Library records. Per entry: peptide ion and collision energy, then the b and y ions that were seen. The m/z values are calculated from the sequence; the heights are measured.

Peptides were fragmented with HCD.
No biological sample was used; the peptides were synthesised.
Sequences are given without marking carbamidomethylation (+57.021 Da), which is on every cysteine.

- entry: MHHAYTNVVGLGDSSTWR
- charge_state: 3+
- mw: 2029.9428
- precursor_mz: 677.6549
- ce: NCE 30
175.12 (100) y1
269.11 (101) b2
361.20 (13) y2
406.17 (112) b3
428.18 (337) b7(2+)
461.22 (12) y8(2+)
462.25 (15) y3
477.20 (82) b4
477.72 (570) b8(2+)
527.25 (43) b9(2+)
539.27 (11) y10(2+)
549.28 (63) y4
555.76 (118) b10(2+)
636.31 (352) y5
640.27 (80) b5
645.83 (12) y12(2+)
741.31 (37) b6
751.34 (187) y6
808.36 (804) y7
855.36 (343) b7
921.44 (164) y8
954.43 (376) b8
978.46 (999) y9
1053.49 (65) b9
1077.53 (208) y10
1110.51 (129) b10

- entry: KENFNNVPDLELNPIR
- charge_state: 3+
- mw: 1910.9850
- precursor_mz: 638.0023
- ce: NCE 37
175.12 (297) y1
193.13 (36) y3(2+)
258.14 (38) b2
288.20 (30) y2
317.15 (27) b5(2+)
372.19 (78) b3
374.17 (76) b6(2+)
385.26 (402) y3
423.71 (14) b7(2+)
499.30 (379) y4
519.26 (102) b4
533.80 (80) y9(2+)
612.38 (578) y5
633.30 (101) b5
741.43 (379) y6
747.34 (322) b6
846.41 (136) b7
854.51 (502) y7
969.54 (347) y8
1058.49 (47) b9
1066.59 (999) y9

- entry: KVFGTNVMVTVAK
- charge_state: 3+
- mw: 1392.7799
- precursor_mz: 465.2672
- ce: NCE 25
147.11 (57) y1
218.15 (101) y2
228.17 (14) b2
259.17 (52) y5(2+)
317.22 (83) y3
324.18 (13) b6(2+)
324.69 (76) y6(2+)
373.71 (60) b7(2+)
374.23 (62) y7(2+)
375.24 (16) b3
418.27 (349) y4
432.26 (13) b4
439.23 (12) b8(2+)
517.33 (774) y5
533.31 (58) b5
647.35 (730) b6
648.37 (999) y6
746.42 (426) b7
747.44 (208) y7
877.46 (69) b8

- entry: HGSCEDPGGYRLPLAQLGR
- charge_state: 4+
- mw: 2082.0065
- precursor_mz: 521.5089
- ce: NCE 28
175.12 (35) y1
195.09 (68) b2
221.58 (6) b4(2+)
232.14 (45) y2
237.15 (7) y4(2+)
272.66 (9) y5(2+)
282.12 (40) b3
286.10 (37) b5(2+)
343.61 (39) b6(2+)
345.22 (100) y3
377.73 (11) y7(2+)
392.14 (21) b7(2+)
420.65 (8) b8(2+)
442.15 (199) b4
466.61 (714) y13(3+)
473.28 (106) y4
512.32 (19) y9(2+)
544.32 (116) y5
571.19 (190) b5
593.86 (43) y10(2+)
608.74 (19) b11(2+)
622.37 (193) y11(2+)
650.88 (612) y12(2+)
657.40 (18) y6
665.29 (75) b12(2+)
686.22 (449) b6
699.40 (999) y13(2+)
754.46 (35) y7
770.35 (66) b14(2+)
805.87 (41) b15(2+)
869.90 (20) b16(2+)

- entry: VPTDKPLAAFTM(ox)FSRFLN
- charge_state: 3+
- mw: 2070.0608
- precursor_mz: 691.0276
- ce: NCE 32
133.06 (405) y1
197.13 (387) b2
246.14 (72) y2
298.18 (87) b3
411.74 (116) b8(2+)
413.20 (161) b4
447.26 (215) b9(2+)
516.25 (118) y8(2+)
520.79 (123) b10(2+)
541.30 (298) b5
549.31 (215) y4
571.32 (82) b11(2+)
636.35 (711) y5
638.35 (55) b6
644.83 (48) b12(2+)
751.43 (86) b7
765.89 (47) y13(2+)
783.41 (999) y6
822.47 (187) b8
829.94 (52) y14(2+)
839.93 (225) b15(2+)
893.51 (457) b9
913.47 (442) b16(2+)
930.45 (642) y7
970.01 (98) b17(2+)
986.50 (99) y17(2+)
1031.50 (500) y8
1040.58 (229) b10
1141.63 (68) b11
1178.57 (141) y9
1249.60 (69) y10
1320.64 (45) y11
1530.78 (110) y13

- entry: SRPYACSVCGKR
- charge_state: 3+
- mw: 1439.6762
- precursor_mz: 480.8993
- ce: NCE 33
175.12 (144) y1
180.62 (6) y3(2+)
244.14 (73) b2
252.63 (8) b4(2+)
260.64 (134) y4(2+)
288.15 (149) b5(2+)
303.21 (21) y2
310.17 (72) y5(2+)
341.19 (9) b3
353.69 (55) y6(2+)
360.24 (237) y3
368.17 (84) b6(2+)
411.68 (45) b7(2+)
433.70 (51) y7(2+)
461.22 (11) b8(2+)
469.22 (19) y8(2+)
504.26 (221) b4
520.27 (999) y4
550.75 (14) y9(2+)
575.29 (426) b5
599.28 (88) y10(2+)
619.33 (252) y5
706.37 (343) y6
735.32 (135) b6
822.36 (284) b7
866.40 (93) y7
921.42 (74) b8
937.43 (34) y8
1100.50 (6) y9

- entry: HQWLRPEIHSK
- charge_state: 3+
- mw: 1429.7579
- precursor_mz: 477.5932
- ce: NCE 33
147.11 (607) y1
234.14 (999) y2
266.12 (693) b2
283.15 (23) b4(2+)
355.70 (46) y6(2+)
361.20 (241) b5(2+)
371.20 (182) y3
433.75 (62) y7(2+)
452.20 (152) b3
474.25 (559) b7(2+)
484.29 (92) y4
490.29 (110) y8(2+)
530.79 (630) b8(2+)
583.33 (813) y9(2+)
599.32 (530) b9(2+)
642.83 (234) b10(2+)
647.36 (832) y10(2+)
710.38 (163) y6
947.48 (151) b7
1060.57 (355) b8
1165.65 (44) y9

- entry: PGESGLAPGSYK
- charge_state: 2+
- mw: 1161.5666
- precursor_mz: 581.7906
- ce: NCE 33
147.11 (999) y1
155.08 (611) b2
284.12 (458) b3
371.16 (186) b4
397.21 (119) y3
454.23 (94) y4
541.26 (192) b6
551.28 (772) y5
612.30 (147) b7
622.32 (529) y6
792.43 (226) y8
879.46 (357) y9
1008.50 (144) y10
1065.52 (337) y11

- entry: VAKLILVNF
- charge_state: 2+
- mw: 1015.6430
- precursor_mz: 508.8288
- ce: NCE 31
166.09 (999) y1
280.13 (683) y2
299.21 (181) b3
412.29 (536) b4
525.38 (644) b5
638.46 (637) b6
737.53 (508) b7